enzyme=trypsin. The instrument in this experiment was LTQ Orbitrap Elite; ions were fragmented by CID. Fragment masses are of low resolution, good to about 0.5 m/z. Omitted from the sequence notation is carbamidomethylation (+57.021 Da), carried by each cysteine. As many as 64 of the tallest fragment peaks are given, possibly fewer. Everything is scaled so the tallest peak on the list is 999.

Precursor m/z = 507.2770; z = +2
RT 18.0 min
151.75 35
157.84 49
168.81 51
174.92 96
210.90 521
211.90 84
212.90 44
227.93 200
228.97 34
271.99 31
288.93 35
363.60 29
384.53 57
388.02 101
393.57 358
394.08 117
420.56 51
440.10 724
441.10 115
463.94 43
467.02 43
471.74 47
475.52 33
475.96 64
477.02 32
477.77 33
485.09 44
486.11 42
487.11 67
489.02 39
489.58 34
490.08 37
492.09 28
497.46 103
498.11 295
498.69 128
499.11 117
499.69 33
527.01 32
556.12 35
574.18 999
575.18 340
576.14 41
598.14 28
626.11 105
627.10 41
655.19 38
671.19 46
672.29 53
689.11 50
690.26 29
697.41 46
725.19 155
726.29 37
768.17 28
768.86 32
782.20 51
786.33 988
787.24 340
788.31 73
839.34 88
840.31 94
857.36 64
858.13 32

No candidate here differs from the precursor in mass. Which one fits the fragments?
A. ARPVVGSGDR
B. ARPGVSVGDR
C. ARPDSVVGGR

C

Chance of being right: 0.99
Identified fragments: y1 = 174.92 | y3 = 288.93 | y4 = 388.02 | y5 = 487.11 | y6 = 574.18 | y7 = 689.11 | y8 = 786.33 | y8^2 = 393.57 | b2 = 227.93 | b4 = 440.10 | b5 = 527.01 | b6 = 626.11 | b7 = 725.19 | b8 = 782.20 | b9 = 839.34 | y3-NH3 = 271.99 | y6-H2O = 556.12 | y7-H2O = 671.19 | y8-H2O = 768.17 | b2-NH3 = 210.90 | a6 = 598.14 | p-H2O^2 = 498.11 | b4+i = 441.10 | y6+i = 575.18 | b6+i = 627.10 | y7+i = 690.26 | b7+i = 726.29 | y8+i = 787.24